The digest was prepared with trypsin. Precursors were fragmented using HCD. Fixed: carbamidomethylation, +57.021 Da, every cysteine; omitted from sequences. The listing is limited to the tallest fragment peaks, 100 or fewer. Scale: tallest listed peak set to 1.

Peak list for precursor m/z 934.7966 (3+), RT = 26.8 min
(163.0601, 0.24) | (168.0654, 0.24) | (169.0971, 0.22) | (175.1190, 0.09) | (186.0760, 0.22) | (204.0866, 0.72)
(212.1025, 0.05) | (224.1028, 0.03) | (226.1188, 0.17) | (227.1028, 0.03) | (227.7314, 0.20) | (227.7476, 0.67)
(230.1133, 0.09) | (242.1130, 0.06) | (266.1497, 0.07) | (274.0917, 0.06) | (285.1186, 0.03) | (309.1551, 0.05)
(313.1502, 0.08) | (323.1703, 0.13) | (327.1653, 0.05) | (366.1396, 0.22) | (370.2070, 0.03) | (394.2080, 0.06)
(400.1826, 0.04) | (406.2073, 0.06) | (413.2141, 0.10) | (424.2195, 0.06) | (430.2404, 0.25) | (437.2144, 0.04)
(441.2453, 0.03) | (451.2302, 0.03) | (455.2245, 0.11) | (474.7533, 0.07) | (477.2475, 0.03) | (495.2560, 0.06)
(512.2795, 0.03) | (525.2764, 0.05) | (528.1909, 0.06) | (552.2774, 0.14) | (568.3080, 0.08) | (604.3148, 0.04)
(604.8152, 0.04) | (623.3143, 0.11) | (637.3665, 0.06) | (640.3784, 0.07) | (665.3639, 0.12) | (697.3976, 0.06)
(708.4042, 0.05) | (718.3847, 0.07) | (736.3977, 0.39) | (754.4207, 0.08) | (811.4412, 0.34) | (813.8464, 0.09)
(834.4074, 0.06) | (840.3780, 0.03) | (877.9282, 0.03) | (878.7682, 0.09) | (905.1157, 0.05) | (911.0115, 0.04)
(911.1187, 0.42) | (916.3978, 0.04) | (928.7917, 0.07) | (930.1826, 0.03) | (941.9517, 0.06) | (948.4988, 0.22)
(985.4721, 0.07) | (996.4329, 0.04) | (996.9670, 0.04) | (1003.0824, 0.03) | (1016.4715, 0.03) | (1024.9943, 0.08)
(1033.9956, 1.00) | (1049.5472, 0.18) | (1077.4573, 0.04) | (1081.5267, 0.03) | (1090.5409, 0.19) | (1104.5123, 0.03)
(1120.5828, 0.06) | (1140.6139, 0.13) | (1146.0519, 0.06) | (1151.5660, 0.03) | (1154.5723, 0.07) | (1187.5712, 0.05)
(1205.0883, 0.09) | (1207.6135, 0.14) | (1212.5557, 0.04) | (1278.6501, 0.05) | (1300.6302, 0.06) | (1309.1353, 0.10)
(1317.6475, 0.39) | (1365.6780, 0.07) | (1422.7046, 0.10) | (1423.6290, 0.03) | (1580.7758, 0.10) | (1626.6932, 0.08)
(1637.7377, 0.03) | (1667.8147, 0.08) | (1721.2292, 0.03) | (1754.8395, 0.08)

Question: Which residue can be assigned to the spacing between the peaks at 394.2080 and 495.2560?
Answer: The gap amounts to 101.0480; the matching residue is threonine (T) at residue mass 101.0477.

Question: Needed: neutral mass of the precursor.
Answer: 2801.368 Da [(m/z − 1.00728) × 3].

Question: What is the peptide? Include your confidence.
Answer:
1) APPQTQLPSGASSGTGSASATHGGGPLPGTR	0.99

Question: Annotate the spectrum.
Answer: b2 = 169.0971 | y1 = 175.1190 | internal-GGP = 212.1025 | internal-PSG-18 = 224.1028 | internal-PQ = 226.1188 | internal-QT = 230.1133 | internal-PSG = 242.1130 | b3 = 266.1497 | internal-PQT-18 = 309.1551 | internal-PSGA = 313.1502 | internal-PPQ = 323.1703 | internal-PQT = 327.1653 | b4 = 394.2080 | internal-PSGAS = 400.1826 | y4-17 = 413.2141 | internal-PPQT = 424.2195 | y4 = 430.2404 | internal-PQTQ = 455.2245 | y10^2+ = 474.7533 | b5-18 = 477.2475 | b5 = 495.2560 | y11^2+ = 525.2764 | y12-17^2+ = 552.2774 | internal-PQTQL = 568.3080 | y13^2+ = 604.3148 | y13^2+ isotope = 604.8152 | b6 = 623.3143 | y6 = 640.3784 | internal-PPQTQL = 665.3639 | y7 = 697.3976 | a7 = 708.4042 | b7-18 = 718.3847 | b7 = 736.3977 | y8 = 754.4207 | y9 = 811.4412 | y19^2+ = 834.4074 | y20^2+ = 877.9282 | y29^3+ = 878.7682 | y30^3+ = 911.1187 | parent-18^3+ = 928.7917 | y22^2+ = 941.9517 | y10 = 948.4988 | y23^2+ = 985.4721 | b23-17^2+ = 1016.4715 | y24^2+ = 1033.9956 | y11 = 1049.5472 | y25-18^2+ = 1081.5267 | y25^2+ = 1090.5409 | y12 = 1120.5828 | y26-17^2+ = 1146.0519 | y26^2+ = 1154.5723 | y27^2+ = 1205.0883 | y13 = 1207.6135 | y14 = 1278.6501 | y29-17^2+ = 1309.1353 | y29^2+ = 1317.6475 | y15 = 1365.6780 | y16 = 1422.7046 | y18 = 1580.7758 | y19 = 1667.8147 | y20 = 1754.8395